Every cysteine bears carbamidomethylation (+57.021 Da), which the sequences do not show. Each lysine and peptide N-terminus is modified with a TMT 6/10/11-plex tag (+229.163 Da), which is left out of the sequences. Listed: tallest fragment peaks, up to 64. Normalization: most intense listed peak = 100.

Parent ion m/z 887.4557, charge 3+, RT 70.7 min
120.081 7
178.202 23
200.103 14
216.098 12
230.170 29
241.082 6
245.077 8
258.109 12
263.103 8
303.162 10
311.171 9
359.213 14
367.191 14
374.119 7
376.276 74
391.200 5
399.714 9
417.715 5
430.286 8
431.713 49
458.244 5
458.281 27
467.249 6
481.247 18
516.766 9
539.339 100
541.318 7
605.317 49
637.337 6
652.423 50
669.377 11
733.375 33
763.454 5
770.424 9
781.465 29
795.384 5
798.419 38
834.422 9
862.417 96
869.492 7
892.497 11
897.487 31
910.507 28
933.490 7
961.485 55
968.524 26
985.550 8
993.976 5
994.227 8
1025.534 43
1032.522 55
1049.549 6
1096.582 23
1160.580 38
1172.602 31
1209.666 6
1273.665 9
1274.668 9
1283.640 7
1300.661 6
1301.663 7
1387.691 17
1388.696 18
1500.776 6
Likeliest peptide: EVM(ox)QEVAQLSQFDEELYK (confidence 0.99)
Modified residues: oxidation on M3
Elemental formula: C112[13C]8H188N24[15N]2O39S
Explained intensity: 83%
Bonds covered: 17 of 17
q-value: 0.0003
From protein: Serine--tRNA ligase, cytoplasmic (Sars1, P26638)
Protein positions: 232-249
Measured neutral mass: 2659.345 Da
Order not fixed by the main ion series: none
Peaks accounted for: {"120.081": "immonium F", "200.103": "internal AQ", "216.098": "internal SQ", "230.170": "intact tag", "245.077": "internal DE", "258.109": "internal QE", "263.103": "internal FD", "359.213": "b(1)", "374.119": "internal DEE", "376.276": "y(1)", "430.286": "a(2)", "458.281": "b(2)", "539.339": "y(2)", "541.318": "b(3)-64", "605.317": "b(3)", "652.423": "y(3)", "669.377": "b(4)-64", "733.375": "b(4)", "763.454": "y(4)-18", "781.465": "y(4)", "798.419": "b(5)-64", "834.422": "a(5)", "862.417": "b(5)", "892.497": "y(5)-18", "897.487": "b(6)-64", "910.507": "y(5)", "933.490": "a(6)", "961.485": "b(6)", "968.524": "b(7)-64", "1025.534": "y(6)", "1032.522": "b(7)", "1096.582": "b(8)-64", "1160.580": "b(8)", "1172.602": "y(7)", "1209.666": "b(9)-64", "1273.665": "b(9)", "1274.668": "b(9) M+1", "1283.640": "y(8)-17", "1300.661": "y(8)", "1301.663": "y(8) M+1", "1387.691": "y(9)", "1388.696": "y(9) M+1", "1500.776": "y(10)"}

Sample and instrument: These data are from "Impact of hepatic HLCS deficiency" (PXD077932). Species of origin: Mus musculus. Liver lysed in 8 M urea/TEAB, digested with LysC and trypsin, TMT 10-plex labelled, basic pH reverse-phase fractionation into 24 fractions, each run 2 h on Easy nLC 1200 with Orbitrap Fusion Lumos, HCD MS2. Conditions of this sample: run type: fraction series; material: liver; genotype: Hlcs floxed; time: 24 h fasted; tmt mix: eGFP-injected control and iCre-injected Hlcs liver knockout; fraction: 18. Digestion was done with trypsin. The spectra come from Orbitrap Fusion Lumos, and fragmentation was by HCD.